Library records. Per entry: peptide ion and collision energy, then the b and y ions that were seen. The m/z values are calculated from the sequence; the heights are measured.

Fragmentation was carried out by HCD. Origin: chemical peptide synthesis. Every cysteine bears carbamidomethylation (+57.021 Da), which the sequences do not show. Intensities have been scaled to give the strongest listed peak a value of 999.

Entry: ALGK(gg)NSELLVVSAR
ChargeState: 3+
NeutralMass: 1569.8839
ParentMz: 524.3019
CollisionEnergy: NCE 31
peak_mz: [175.119, 185.128, 242.150, 246.156, 266.166, 333.188, 407.706, 432.257, 464.248, 484.288, 520.790, 531.325, 598.331, 644.409, 665.378, 693.889, 757.493, 814.405, 927.489, 973.568, 1040.573, 1087.611]
RelativeIntensity: [90, 140, 20, 40, 30, 300, 30, 869, 50, 30, 20, 999, 50, 500, 30, 60, 160, 240, 340, 40, 170, 40]
ion: ["y1", "b2", "b3", "y2", "y5 2+", "y3", "b7 2+", "y4", "b8 2+", "b4", "b9 2+", "y5", "b5", "y6", "y11 2+", "y12 2+", "y7", "b7", "b8", "y9", "b9", "y10"]

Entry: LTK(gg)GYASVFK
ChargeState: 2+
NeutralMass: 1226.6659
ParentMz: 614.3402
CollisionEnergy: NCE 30
peak_mz: [147.113, 215.139, 294.181, 393.250, 457.277, 480.282, 507.274, 514.298, 551.319, 557.798, 677.362, 714.382, 748.399, 771.404, 835.431, 934.499, 1013.541, 1081.568, 1114.589]
RelativeIntensity: [210, 170, 330, 50, 140, 110, 549, 30, 150, 649, 20, 140, 30, 999, 30, 60, 470, 40, 120]
ion: ["y1", "b2", "y2", "y3", "b3", "y4", "y8 2+", "b4", "y5", "y9 2+", "b5", "y6", "b6", "y7", "b7", "b8", "y8", "b9", "y9"]

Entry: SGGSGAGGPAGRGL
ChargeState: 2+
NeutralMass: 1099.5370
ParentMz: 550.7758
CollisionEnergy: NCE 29
peak_mz: [145.061, 189.123, 202.082, 289.114, 314.182, 345.224, 346.136, 402.246, 406.722, 417.173, 450.238, 473.283, 478.749, 570.336, 627.357, 684.379, 755.416, 812.437, 899.469, 956.491]
RelativeIntensity: [120, 20, 130, 80, 30, 20, 60, 160, 20, 100, 50, 60, 50, 390, 390, 999, 220, 350, 60, 60]
ion: ["b2", "y2", "b3", "b4", "y7 2+", "y3", "b5", "y4", "y10 2+", "b6", "y11 2+", "y5", "y12 2+", "y6", "y7", "y8", "y9", "y10", "y11", "y12"]

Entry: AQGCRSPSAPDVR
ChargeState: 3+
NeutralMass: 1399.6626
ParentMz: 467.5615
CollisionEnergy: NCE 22
peak_mz: [200.103, 243.637, 274.187, 279.156, 330.648, 371.198, 422.690, 458.209, 486.267, 557.304, 564.249, 572.780, 601.291, 644.336, 660.288, 665.320, 741.389, 844.373, 915.410]
RelativeIntensity: [160, 70, 220, 10, 10, 10, 20, 50, 120, 30, 30, 40, 999, 30, 20, 30, 20, 10, 40]
ion: ["b2", "y4 2+", "y2", "y5 2+", "b6 2+", "y7 2+", "b8 2+", "b9 2+", "y4", "y5", "b11 2+", "y10 2+", "y11 2+", "y6", "b6", "y12 2+", "y7", "b8", "b9"]